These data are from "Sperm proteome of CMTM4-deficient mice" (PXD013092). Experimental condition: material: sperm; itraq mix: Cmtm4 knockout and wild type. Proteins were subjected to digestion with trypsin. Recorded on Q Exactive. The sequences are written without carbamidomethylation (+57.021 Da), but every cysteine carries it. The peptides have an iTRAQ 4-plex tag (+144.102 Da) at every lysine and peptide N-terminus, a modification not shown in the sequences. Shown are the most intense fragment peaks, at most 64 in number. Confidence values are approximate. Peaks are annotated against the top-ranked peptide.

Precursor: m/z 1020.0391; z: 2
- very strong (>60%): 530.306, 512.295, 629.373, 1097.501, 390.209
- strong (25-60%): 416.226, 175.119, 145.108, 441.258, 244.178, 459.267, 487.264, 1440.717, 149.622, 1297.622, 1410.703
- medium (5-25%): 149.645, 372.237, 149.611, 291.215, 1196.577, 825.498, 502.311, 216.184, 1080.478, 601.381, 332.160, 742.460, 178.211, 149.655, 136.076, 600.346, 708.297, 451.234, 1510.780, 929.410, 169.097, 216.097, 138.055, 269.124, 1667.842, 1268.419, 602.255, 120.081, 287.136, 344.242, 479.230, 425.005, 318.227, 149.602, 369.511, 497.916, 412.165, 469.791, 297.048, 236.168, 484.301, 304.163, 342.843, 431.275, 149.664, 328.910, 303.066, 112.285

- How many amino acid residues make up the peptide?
  The peptide has 17 residues.

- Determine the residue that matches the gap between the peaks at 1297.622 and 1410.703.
  The gap is 113.081, which matches leucine or isoleucine (L/I), residue mass 113.084.

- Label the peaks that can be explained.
  175.119 y1 +R | 390.209 y3 +SQ | 929.410 y7 | 1097.501 y9 +PA | 1196.577 y10 +V | 1297.622 y11 +T | 1410.703 y12 +I | 1667.842 y15 +SAV | 244.178 b1 +V | 372.237 b2 +Q | 459.267 b3 +S | 530.306 b4 +A | 629.373 b5 +V | 742.460 b6 +I | 602.255 y5-NH3 | 1080.478 y9-NH3 | 441.258 b3-H2O | 512.295 b4-H2O | 825.498 b7-H2O | 216.184 a1 | 344.242 a2 | 431.275 a3 | 502.311 a4 | 601.381 a5 | 169.097 internal PA | 216.097 internal QS | 269.124 internal QSA-H2O | 287.136 internal QSA | 332.160 internal PAY | 479.230 internal PAYF | 708.297 internal PAYFND | 120.081 imm F | 136.076 imm Y | 145.108 intact tag

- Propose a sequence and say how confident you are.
  VQSAVITVPAYFNDSQR
ID confidence: very high